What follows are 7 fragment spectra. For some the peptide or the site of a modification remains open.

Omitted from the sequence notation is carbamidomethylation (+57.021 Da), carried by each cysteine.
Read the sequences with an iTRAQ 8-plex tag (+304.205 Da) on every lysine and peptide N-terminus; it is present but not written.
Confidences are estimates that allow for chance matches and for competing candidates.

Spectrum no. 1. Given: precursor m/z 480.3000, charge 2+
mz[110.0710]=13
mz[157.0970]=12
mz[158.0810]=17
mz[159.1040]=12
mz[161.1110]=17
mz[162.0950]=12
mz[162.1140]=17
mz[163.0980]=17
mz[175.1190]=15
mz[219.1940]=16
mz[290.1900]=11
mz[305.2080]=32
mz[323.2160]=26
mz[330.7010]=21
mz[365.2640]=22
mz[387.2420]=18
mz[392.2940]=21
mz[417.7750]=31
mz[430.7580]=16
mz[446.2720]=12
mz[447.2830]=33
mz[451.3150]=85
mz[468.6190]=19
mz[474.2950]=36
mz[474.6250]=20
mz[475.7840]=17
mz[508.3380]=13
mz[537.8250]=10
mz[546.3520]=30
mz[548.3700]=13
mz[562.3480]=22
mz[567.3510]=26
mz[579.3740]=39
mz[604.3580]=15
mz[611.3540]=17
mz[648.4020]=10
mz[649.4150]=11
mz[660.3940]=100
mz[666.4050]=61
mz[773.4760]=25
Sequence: no peptide assigned

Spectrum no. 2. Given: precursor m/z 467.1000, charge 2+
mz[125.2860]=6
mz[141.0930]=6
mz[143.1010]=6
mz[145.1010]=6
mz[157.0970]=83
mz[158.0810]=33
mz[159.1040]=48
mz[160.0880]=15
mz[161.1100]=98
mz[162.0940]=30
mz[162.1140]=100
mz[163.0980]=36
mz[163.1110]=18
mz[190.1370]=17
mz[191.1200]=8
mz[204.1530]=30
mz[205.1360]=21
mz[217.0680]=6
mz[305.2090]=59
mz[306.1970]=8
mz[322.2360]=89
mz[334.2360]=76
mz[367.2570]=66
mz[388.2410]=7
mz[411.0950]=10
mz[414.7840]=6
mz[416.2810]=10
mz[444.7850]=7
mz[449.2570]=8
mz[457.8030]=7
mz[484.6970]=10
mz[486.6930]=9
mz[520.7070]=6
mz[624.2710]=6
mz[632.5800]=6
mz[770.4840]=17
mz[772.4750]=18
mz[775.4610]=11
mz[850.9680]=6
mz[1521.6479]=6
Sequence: no peptide assigned

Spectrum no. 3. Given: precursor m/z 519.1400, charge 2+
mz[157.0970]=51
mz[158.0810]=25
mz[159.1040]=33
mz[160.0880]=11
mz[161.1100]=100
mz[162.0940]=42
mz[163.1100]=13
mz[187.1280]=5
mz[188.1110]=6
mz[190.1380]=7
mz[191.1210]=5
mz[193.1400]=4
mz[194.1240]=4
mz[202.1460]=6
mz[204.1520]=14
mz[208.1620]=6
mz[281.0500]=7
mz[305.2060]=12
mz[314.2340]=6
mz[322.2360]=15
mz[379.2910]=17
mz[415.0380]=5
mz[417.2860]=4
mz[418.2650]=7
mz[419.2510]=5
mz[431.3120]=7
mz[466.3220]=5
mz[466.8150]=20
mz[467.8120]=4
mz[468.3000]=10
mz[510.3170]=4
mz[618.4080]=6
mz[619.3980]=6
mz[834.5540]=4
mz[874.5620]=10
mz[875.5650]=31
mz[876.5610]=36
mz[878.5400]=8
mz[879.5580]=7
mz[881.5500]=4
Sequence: unknown

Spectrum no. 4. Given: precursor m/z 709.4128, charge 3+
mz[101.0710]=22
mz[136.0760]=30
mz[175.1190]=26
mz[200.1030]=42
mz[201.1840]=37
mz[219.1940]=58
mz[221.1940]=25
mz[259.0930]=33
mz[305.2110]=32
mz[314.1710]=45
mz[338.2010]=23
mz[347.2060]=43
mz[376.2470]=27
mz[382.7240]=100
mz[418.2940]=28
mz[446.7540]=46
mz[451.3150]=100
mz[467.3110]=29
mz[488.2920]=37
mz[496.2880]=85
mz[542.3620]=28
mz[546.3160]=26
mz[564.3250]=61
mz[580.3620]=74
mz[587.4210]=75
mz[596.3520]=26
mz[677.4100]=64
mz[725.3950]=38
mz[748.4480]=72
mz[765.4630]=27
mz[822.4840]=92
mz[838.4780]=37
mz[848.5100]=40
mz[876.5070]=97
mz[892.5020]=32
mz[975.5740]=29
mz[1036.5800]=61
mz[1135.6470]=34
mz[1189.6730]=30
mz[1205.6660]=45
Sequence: VVM[Oxidation]RFTPQVAPEK
Confidence: likely, 65%
Fragment assignments: immonium Q (101.0710), cleaved tag (305.2110), y1 (451.3150), y6²⁺ (488.2920), y2 (580.3620), y3 (677.4100), y4 (748.4480), y6 (975.5740), b6-H2O (1036.5800)

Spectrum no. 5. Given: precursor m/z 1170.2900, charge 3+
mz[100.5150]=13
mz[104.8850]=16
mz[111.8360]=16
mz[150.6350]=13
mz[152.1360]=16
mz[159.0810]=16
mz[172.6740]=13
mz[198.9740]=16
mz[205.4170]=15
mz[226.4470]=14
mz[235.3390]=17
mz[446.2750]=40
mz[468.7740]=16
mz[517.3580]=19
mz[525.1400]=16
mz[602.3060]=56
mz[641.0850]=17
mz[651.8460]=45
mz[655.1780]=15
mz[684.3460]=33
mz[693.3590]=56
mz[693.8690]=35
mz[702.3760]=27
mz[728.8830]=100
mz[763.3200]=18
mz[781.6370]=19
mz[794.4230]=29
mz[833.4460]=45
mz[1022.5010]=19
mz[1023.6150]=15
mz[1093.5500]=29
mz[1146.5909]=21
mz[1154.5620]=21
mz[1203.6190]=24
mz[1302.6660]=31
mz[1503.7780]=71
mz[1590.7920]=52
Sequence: VLSDNPTDGVTALAFLSPSLLASTSWDGTLR
Confidence: probable, 90%
Mods: only the fixed ones
Precursor error: +2.2 ppm
Intensity explained: 31%
Bond coverage: 8 of 30
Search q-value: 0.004
Organism: Phaeodactylum tricornutum
Residues whose order the peaks leave open: V1-L2, S3-D8, T11-L16, P18-A22, S23-D27, G28-R31
Fragment assignments: y4 (446.2750), b2 (517.3580), y12-NH3²⁺ (651.8460), y9 (1022.5010), b8 (1146.5909), b9 (1203.6190), b10 (1302.6660), y14 (1503.7780), y15 (1590.7920)

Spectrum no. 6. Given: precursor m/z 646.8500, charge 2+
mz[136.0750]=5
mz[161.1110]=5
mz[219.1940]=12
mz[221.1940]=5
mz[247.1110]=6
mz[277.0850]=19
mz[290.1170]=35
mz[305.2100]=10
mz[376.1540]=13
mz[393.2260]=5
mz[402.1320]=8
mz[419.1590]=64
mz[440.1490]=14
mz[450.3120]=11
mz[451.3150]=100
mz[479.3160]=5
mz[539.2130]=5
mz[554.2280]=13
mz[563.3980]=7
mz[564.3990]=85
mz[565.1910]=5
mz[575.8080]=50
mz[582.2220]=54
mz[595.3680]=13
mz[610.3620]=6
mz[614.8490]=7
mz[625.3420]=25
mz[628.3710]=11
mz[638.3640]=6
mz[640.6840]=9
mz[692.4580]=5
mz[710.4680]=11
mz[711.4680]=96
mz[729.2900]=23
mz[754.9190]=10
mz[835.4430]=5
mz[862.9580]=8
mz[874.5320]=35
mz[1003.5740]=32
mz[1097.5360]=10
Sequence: unassigned

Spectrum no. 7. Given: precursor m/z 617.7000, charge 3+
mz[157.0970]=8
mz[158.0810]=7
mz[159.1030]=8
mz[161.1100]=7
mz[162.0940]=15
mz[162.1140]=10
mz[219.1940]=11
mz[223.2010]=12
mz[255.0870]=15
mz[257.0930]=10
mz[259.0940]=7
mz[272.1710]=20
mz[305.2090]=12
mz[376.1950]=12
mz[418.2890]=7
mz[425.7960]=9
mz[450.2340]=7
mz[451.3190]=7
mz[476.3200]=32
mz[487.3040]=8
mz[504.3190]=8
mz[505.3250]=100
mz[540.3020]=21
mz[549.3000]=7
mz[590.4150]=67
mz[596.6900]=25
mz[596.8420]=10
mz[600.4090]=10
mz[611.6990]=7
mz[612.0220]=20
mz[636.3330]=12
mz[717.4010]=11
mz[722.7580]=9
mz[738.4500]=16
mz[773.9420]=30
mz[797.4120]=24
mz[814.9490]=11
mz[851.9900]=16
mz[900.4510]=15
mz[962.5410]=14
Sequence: no reliable match

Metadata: Species of origin: Phaeodactylum tricornutum. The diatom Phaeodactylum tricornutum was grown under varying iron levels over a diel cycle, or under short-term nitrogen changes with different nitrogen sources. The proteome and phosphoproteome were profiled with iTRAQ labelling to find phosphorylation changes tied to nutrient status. The digest was prepared with trypsin. Tandem mass spectra were obtained on LTQ Orbitrap Velos.